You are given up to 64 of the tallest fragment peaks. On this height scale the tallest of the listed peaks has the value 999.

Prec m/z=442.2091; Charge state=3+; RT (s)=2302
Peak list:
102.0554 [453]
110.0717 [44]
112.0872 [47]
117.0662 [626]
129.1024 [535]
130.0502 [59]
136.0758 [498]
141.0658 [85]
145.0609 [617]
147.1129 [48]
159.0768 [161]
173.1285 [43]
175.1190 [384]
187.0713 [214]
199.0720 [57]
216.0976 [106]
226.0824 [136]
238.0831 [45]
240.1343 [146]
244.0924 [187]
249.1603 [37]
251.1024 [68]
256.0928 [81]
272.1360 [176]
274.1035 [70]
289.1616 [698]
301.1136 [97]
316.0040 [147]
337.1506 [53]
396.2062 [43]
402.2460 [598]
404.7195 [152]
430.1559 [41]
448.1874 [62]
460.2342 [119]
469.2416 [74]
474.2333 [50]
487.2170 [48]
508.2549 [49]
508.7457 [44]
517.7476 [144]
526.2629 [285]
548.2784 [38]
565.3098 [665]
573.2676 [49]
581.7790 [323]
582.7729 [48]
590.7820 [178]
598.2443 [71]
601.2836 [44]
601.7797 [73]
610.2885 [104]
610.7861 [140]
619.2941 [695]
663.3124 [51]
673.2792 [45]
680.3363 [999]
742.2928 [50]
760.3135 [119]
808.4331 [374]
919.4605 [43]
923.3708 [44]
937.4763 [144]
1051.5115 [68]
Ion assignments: 175.12 is y1 +R, 289.16 is y2 +N, 402.25 is y3 +I, 565.31 is y4 +Y, 680.34 is y5 +D, 808.43 is y6 +K, 404.72 is y6++, 937.48 is y7 +E, 469.24 is y7++, 1051.51 is y8 +N, 526.26 is y8++, 590.78 is y9++ +E, 619.29 is y10++ +G, 145.06 is b2 +SG, 274.10 is b3 +E, 760.31 is b7, 923.37 is b8 +Y, 272.14 is y2-NH3, 548.28 is y4-NH3, 663.31 is y5-NH3, 396.21 is y6-NH3++, 919.46 is y7-H2O, 460.23 is y7-H2O++, 517.75 is y8-NH3++, 581.78 is y9-H2O++, 610.29 is y10-H2O++, 610.79 is y10-NH3++, 256.09 is b3-H2O, 117.07 is a2, 159.08 is int(GE-CO), 187.07 is int(GE), 216.10 is int(EN-CO), 226.08 is int(EN-H2O), 244.09 is int(EN), 301.11 is int(GEN), 430.16 is int(GENE), 487.22 is int(NEKD), 102.06 is immonium E, 112.09 is immonium R-NH3, 136.08 is immonium Y
Top candidate: SGENEKDYINR
How sure: 99%
Modified residues: none | Mass error: -0.0 ppm | Explained intensity: 84% | Cleavages seen: 10 of 10 | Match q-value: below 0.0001 | Measured neutral mass: 1323.605 Da

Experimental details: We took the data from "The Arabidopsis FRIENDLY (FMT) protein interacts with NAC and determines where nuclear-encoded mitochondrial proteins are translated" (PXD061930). The sample was prepared from Arabidopsis thaliana. Recorded for this sample: material: seedlings; time: 8 days growth, 6 h biotin labelling; medium: liquid medium; extract: streptavidin-purified biotinylated proteins, on-bead trypsin digest. Protease for the digest: trypsin. The instrument used was Q Exactive Plus.